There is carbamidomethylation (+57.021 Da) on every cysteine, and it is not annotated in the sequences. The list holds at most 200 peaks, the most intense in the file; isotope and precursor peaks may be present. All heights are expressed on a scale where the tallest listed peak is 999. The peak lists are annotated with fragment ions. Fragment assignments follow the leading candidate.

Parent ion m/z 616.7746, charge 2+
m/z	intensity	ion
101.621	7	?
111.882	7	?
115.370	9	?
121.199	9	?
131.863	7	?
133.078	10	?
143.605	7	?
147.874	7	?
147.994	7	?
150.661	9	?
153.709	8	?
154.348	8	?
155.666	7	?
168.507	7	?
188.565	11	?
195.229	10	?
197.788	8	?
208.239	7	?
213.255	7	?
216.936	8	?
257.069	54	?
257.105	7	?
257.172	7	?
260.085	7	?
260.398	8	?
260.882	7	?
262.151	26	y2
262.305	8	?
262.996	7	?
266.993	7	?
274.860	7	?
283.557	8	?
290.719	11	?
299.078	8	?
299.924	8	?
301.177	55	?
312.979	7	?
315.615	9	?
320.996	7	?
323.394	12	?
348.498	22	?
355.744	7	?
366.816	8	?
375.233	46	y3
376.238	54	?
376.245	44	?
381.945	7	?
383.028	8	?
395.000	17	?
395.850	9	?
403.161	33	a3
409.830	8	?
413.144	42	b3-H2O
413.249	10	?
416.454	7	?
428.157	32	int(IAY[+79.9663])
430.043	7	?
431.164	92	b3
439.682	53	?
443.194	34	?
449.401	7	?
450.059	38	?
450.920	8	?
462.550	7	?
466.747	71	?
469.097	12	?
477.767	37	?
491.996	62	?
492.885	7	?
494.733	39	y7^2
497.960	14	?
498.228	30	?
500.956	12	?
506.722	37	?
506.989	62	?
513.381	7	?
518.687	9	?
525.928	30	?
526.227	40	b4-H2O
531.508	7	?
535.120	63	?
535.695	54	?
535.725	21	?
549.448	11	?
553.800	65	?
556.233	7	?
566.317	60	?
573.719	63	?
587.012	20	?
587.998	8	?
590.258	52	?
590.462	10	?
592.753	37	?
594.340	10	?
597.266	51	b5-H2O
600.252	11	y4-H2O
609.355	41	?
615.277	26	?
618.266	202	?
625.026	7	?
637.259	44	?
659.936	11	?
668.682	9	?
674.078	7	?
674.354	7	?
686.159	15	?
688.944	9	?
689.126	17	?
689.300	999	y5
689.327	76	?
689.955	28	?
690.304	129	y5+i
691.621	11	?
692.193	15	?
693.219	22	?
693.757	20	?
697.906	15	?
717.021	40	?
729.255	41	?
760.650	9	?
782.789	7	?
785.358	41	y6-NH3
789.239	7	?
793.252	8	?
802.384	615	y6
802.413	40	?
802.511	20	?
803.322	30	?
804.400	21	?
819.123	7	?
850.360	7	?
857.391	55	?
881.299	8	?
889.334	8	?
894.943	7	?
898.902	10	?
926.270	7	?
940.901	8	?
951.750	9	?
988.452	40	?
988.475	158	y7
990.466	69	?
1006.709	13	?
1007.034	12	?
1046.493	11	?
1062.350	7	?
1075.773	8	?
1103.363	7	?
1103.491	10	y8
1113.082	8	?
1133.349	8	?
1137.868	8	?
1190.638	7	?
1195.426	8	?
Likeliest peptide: EDWIAY[+79.9663]ISR
Match probability: 99%
Modifications: phosphorylation on Y6
Chemical formula: C53H78N13O19P
Calculated mass: 1231.5275 Da
Precursor error: +5.8 ppm
Bonds covered: 6 of 8
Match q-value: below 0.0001
Source protein: Mitogen-activated protein kinase kinase kinase kinase 4 (MAP4K4, O95819)
Protein positions: 127-135
Order not shown by the fragments: A5-Y6, S8-R9

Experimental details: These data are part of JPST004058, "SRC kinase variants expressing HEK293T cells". Organism of origin: Homo sapiens. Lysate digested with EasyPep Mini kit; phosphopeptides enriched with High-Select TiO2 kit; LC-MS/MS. The digest was prepared with trypsin.